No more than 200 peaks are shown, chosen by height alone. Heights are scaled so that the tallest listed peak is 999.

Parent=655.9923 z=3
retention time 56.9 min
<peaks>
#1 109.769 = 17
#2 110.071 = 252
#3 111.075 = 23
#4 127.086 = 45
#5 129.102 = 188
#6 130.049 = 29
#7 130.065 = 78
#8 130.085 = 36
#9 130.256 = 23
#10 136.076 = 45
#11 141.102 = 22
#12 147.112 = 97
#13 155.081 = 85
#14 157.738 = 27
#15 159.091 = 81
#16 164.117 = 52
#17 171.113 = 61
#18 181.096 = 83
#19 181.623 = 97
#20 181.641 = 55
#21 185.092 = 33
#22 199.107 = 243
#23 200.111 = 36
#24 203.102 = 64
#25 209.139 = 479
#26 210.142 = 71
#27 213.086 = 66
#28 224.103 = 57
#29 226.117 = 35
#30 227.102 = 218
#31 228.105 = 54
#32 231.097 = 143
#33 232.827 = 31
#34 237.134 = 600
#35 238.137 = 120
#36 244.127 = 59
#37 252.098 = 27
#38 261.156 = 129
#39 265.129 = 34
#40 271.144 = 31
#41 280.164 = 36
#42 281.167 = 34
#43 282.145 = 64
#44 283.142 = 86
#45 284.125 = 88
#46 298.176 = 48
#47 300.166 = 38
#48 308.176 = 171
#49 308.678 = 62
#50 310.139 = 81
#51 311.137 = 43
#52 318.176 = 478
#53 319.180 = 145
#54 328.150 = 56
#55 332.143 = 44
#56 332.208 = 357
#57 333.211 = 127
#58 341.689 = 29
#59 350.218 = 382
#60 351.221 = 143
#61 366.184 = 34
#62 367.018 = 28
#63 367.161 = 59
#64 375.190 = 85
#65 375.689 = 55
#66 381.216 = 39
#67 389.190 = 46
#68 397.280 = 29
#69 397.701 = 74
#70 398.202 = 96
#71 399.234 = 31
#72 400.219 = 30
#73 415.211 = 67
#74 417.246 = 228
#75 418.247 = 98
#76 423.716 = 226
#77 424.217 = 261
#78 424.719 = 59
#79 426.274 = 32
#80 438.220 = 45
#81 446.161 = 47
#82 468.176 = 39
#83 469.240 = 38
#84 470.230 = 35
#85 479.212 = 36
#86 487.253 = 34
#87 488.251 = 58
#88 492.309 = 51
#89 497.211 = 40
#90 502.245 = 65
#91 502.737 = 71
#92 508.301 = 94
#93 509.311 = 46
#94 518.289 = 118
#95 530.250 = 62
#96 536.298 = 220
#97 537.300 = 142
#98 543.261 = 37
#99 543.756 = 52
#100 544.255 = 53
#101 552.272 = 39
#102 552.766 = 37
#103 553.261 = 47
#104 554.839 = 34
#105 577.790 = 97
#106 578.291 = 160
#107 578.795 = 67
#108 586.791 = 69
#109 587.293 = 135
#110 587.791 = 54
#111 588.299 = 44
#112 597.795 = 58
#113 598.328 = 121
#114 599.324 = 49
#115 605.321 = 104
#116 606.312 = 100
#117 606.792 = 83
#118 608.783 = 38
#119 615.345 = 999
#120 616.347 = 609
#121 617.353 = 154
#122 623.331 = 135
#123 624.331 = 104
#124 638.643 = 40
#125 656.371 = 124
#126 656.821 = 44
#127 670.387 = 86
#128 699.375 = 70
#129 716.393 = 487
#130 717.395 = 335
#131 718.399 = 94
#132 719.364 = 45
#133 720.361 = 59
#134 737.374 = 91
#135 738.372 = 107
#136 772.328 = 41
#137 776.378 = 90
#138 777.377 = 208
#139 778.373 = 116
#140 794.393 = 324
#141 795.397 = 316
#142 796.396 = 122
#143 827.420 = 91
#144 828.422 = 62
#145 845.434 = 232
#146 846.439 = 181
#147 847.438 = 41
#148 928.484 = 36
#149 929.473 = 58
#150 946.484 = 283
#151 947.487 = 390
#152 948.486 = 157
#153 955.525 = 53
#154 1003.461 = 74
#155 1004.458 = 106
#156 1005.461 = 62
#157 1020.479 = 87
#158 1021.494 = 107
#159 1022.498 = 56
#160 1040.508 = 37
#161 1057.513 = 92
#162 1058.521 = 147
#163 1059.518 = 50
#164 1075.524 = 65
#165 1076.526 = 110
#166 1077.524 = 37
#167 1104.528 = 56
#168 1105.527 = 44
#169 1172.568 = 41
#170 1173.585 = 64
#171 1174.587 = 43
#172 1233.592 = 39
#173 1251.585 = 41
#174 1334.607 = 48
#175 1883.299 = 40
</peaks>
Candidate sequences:
  HVLWSNGPETETPTVGNK (99%)
Matched intensity: 66% | Bonds covered: 16 of 17 | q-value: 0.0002 | Order not shown by the fragments: H1-V2
Peaks accounted for: 615.35 is y6, 616.35 is y6 isotope, 237.13 is b2, 716.39 is y7, 209.14 is a2, 318.18 is y3, 350.22 is b3, 332.21 is b3-H2O, 717.40 is y7 isotope, 794.39 is b7, 795.40 is b7 isotope, 946.48 is y9, 110.07 is Imm-H, 199.11 is internal TP, 845.43 is y8, 417.25 is y4, 536.30 is b4, 227.10 is internal PE, 129.10 is y1-H2O, 846.44 is y8 isotope, 308.18 is y6++, 617.35 is y6 2nd isotope, 319.18 is y3 isotope, 231.10 is internal ET, 351.22 is b3 isotope, 537.30 is b4 isotope, 623.33 is b5, 261.16 is y2, 333.21 is b3-H2O isotope, 796.40 is b7 2nd isotope, 238.14 is b2 isotope, 518.29 is y5, 605.32 is b5-H2O, 624.33 is b5 isotope, 418.25 is y4 isotope, 577.79 is y11-H2O++, 147.11 is y1, 718.40 is y7 2nd isotope, 508.30 is a4, 1057.51 is y10-H2O, 827.42 is y8-H2O, 737.37 is b6, 776.38 is b7-H2O, 284.13 is internal GPE, 1020.48 is b9, 155.08 is internal GP, 181.10 is internal TP-H2O, 606.79 is y12-NH3++, 310.14 is internal PET-H2O, 159.09 is Imm-W, 1003.46 is b9-NH3, 397.70 is b7++, 210.14 is a2 isotope, 586.79 is y11++, 213.09 is internal ET-H2O, 1075.52 is y10, 203.10 is internal ET-CO, 828.42 is y8-H2O isotope, 308.68 is y6++ isotope, 171.11 is internal TP-CO, 244.13 is y2-NH3, 328.15 is internal PET, 228.11 is internal PE isotope, 298.18 is internal PTV, 1334.61 is b12-NH3, 389.19 is b7-NH3++, 127.09 is internal GP-CO, 719.36 is b6-H2O, 332.14 is internal TET, 847.44 is y8 2nd isotope, 1172.57 is y11, 552.27 is b10-H2O++, 469.24 is internal PTVGN, 300.17 is y3-H2O, 200.11 is internal TP isotope, 280.16 is internal PTV-H2O, 130.09 is y1-NH3, 399.23 is y4-H2O, 400.22 is y4-NH3, 111.08 is Imm-H isotope

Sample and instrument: The analysed material came from Arabidopsis thaliana. Digested with trypsin. Spectra were recorded on Orbitrap Fusion using HCD fragmentation.